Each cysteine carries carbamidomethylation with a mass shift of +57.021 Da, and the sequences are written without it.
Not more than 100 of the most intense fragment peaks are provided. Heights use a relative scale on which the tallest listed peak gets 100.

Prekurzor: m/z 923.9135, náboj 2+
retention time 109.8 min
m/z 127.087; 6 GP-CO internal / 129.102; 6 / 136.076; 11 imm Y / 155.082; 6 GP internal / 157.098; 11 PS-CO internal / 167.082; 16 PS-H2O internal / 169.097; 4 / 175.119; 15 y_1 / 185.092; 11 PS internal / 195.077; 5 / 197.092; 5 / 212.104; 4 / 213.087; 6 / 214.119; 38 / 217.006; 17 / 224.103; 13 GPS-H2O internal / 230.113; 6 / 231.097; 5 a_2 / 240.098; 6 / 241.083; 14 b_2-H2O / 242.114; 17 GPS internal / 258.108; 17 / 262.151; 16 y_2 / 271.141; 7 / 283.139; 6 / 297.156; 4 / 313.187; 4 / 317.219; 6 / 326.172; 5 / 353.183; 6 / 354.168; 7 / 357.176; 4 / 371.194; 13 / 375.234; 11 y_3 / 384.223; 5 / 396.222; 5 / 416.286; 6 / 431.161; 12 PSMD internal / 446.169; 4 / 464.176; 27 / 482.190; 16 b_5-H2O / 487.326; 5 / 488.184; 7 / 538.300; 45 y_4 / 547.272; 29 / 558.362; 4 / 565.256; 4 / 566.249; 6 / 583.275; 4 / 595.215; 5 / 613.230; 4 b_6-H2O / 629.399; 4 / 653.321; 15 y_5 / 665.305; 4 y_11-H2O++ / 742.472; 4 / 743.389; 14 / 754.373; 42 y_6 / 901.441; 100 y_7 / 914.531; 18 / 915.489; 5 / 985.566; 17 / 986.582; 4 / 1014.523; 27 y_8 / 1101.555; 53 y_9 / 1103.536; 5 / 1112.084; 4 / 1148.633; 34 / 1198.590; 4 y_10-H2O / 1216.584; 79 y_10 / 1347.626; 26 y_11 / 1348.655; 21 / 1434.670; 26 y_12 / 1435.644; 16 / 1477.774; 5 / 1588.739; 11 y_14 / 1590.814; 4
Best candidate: EEGPSMDSIFTDYLSR [99%]
Chemical formula: C79H119N19O30S; Calculated monoisotopic mass: 1845.8091 Da; Source protein: 5'-nucleotidase C-terminal domain-containing protein (IGS65_002255, A0AAX1K3E7); Neutral mass: 1845.812 Da
Likely co-fragmented peptide: QEIETVYAGDIAAAVGLK, charge 2, m/z 924.49; its peaks: b_2 258.108, y_3 317.219, b_3 371.194, y_4 416.286, y_5 487.326, y_6 558.362, y_7 629.399, y_10 914.531, y_11 985.566, y_12 1148.633

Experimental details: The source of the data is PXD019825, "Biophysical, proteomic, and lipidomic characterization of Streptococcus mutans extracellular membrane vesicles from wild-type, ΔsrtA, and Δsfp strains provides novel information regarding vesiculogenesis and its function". The sample was taken from Streptococcus mutans serotype C. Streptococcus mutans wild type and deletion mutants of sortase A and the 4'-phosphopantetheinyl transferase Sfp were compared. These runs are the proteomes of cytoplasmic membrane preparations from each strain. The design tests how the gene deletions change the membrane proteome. Sample conditions: material: cytoplasmic membrane; medium: Terleckyj defined medium; genotype: srtA deletion. enzyme=trypsin. Spectra from Q Exactive HF.